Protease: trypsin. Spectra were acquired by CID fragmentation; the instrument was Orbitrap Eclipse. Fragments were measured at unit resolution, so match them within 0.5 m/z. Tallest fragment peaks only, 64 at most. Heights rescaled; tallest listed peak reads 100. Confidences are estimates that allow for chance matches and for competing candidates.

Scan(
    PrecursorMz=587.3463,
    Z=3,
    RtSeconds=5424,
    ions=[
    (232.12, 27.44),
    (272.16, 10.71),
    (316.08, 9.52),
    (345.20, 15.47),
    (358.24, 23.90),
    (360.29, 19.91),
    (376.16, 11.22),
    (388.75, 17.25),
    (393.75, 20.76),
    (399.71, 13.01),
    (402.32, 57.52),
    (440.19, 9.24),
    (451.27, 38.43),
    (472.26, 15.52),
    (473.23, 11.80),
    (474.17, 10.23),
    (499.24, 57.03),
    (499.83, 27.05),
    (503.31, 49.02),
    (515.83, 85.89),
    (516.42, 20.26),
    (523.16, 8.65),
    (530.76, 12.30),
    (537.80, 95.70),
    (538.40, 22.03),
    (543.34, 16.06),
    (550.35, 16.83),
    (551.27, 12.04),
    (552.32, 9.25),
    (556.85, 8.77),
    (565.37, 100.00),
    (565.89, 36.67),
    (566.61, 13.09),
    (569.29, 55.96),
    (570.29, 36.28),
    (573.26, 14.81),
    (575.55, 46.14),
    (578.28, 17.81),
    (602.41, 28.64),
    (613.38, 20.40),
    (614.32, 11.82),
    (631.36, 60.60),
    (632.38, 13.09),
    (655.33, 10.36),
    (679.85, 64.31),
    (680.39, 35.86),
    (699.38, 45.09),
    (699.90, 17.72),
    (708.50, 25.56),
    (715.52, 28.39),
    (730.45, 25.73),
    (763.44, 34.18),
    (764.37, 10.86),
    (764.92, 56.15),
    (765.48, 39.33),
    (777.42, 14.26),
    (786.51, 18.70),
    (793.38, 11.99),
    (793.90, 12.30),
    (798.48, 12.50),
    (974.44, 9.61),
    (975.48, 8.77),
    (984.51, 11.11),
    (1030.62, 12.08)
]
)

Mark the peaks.
232.12 → y2
345.20 → y3
402.32 → y4
503.31 → y5
515.83 → b7++
565.37 → b8++
602.41 → b3
613.38 → y6-H2O
631.36 → y6
632.38 → y6 iso1
679.85 → b10++
699.38 → b11-H2O++
708.50 → b11++
715.52 → b4
730.45 → y7
764.92 → b12++
786.51 → b5
793.38 → b13++
974.44 → y9
1030.62 → b7

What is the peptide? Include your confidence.
[+304.2071]-ALLIADEVQTGLGR (99%)

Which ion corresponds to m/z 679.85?
m/z 679.85: b10++, the first 10 residues (ALLIADEVQT), charge 2+.

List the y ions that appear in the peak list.
y2, y3, y4, y5, y6, y7 and y9.